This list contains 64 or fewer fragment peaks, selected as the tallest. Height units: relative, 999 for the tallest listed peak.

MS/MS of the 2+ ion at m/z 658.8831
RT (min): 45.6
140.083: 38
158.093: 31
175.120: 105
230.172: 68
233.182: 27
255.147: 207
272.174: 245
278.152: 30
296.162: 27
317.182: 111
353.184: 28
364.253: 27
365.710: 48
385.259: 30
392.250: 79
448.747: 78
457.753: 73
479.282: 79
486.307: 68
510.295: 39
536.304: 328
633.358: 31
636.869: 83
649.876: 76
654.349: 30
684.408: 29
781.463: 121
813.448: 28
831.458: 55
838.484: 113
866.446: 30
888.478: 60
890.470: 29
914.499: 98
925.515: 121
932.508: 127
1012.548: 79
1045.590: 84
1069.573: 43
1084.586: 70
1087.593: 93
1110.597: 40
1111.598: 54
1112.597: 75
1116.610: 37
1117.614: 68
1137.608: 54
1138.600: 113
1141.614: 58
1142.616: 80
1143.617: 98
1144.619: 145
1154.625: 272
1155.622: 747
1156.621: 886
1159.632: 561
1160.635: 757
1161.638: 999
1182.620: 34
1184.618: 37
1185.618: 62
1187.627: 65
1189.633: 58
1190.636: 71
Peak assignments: 175.12 y_1, 272.17 y_2, 385.26 y_3, 486.31 y_4, 684.41 y_6, 781.46 y_7, 838.48 y_8, 925.52 y_9, 392.25 b_1, 479.28 b_2, 536.30 b_3, 633.36 b_4, 831.46 b_6, 932.51 b_7, 1045.59 b_8, 158.09 y_1-NH3, 255.15 y_2-NH3, 813.45 b_6-H2O, 914.50 b_7-H2O, 364.25 a_1, 649.88 parent-H2O²⁺, 278.15 int PPT-H2O, 296.16 int PPT, 353.18 int GPPT, 510.30 int PPTTI
Likeliest peptide: [TMTpro]-SSGPPTTIPR, almost certain, 99%
Theoretical neutral mass: 1315.7421 Da | Cleavages seen: 8 of 9 | Protein: 2-oxoglutarate dehydrogenase-like, mitochondrial (Ogdhl, E9Q7L0) | Neutral mass: 1315.752 Da | Residues whose order the peaks leave open: P5-T6

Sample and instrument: The specimen is from Mus musculus. Experimental condition: run type: fraction series; material: cerebellum; fraction: 54. Protease used: trypsin. Instrument: Orbitrap Exploris 480 (fragmentation by HCD).